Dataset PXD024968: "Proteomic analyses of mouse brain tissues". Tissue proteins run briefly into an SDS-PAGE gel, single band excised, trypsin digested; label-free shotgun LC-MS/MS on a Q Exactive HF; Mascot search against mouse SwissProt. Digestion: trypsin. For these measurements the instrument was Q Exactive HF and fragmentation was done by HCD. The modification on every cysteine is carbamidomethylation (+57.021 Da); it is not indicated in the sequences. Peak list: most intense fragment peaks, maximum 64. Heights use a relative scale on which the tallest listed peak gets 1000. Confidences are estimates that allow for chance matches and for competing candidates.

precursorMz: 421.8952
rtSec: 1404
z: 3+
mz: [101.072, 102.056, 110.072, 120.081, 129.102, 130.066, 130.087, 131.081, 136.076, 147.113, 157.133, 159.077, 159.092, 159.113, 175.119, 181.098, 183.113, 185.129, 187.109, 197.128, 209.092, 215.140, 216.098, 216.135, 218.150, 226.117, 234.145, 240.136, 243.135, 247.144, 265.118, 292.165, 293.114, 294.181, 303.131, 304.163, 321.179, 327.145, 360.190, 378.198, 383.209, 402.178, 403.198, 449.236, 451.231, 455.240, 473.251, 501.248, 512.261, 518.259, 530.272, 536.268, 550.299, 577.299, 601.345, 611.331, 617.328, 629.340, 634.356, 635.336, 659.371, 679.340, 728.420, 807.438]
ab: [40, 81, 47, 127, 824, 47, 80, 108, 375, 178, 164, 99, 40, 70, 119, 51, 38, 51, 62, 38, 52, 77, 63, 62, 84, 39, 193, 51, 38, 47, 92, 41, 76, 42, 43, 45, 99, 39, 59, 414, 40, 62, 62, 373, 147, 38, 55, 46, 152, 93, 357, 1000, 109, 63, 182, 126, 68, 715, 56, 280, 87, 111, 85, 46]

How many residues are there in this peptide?
13 residues.

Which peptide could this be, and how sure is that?
1. KGTWGVVSAGSSK (very strong, 99%)

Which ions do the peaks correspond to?
y1-H2O at 129.10, y1-NH3 at 130.09, internal-GT-CO at 131.08, y1 at 147.11, internal-GT at 159.08, imm W at 159.09, internal-VS-CO at 159.11, internal-VS at 187.11, internal-SAG at 216.10, y2-H2O at 216.14, y2 at 234.15, internal-SAGS at 303.13, y3 at 321.18, y4-H2O at 360.19, y4 at 378.20, internal-GTWG at 402.18, y5 at 449.24, b4-H2O at 455.24, b4 at 473.25, b5-H2O at 512.26, y6-H2O at 518.26, b5 at 530.27, y6 at 536.27, a6 at 601.35, b6-H2O at 611.33, y7-H2O at 617.33, b6 at 629.34, y7 at 635.34